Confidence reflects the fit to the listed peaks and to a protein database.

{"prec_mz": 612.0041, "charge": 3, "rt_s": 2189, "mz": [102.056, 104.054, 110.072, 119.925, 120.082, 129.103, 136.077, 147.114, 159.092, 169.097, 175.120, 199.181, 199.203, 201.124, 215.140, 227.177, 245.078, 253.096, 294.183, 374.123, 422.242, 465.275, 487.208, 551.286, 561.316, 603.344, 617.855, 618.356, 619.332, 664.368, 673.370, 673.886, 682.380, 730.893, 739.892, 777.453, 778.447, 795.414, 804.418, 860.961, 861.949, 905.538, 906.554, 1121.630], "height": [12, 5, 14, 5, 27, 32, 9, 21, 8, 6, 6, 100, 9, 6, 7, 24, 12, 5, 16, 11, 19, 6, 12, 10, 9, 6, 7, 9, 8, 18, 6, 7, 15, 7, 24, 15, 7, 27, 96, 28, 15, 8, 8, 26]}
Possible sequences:
1. LIEDELSEKILEGAFK	near certain
PTMs: none; Molecular formula: C83H136N18O28; Monoisotopic mass: 1832.9771 Da; Precursor mass error: +7.3 ppm; Bond coverage: 13 of 15; Source protein: ATP-dependent Clp protease ATP-binding subunit signature (DEACI_0692, A0A8S0VVS2); Observed mass: 1832.990 Da
Peak labels:
102.056 → E immonium
120.082 → F immonium
129.103 → y1-H2O
147.114 → y1
199.181 → a2
201.124 → int(LS)
227.177 → b2
245.078 → int(ED)
294.183 → y2
374.123 → int(EDE)
422.242 → y4
487.208 → int(IEDE)
551.286 → y5
561.316 → y10^2
617.855 → y11^2
618.356 → y11^2 13C
664.368 → y6
673.370 → y12-H2O^2
682.380 → y12^2
730.893 → y13-H2O^2
739.892 → y13^2
777.453 → y7
795.414 → y14-H2O^2
804.418 → y14^2
860.961 → y15^2
905.538 → y8
1121.630 → y10

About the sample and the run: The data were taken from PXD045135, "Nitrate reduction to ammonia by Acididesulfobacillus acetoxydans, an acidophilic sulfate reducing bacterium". The sample is from Acididesulfobacillus acetoxydans. Cells sonicated, proteins reduced, alkylated, captured by protein aggregation capture, trypsin digested, C8 cleanup; nanoLC EASY-nLC1000 C18 50 min gradient, Orbitrap Exploris 480 DDA, MaxQuant LFQ. Experimental condition: strain: DSM 29876; material: cells; medium: anoxic basal medium with glycerol and yeast extract; time: mid-exponential phase; treatment: nitrate as electron acceptor (20 mM nitrate). Digestion protease: trypsin. The instrument was Orbitrap Exploris 480, and the fragmentation method was HCD.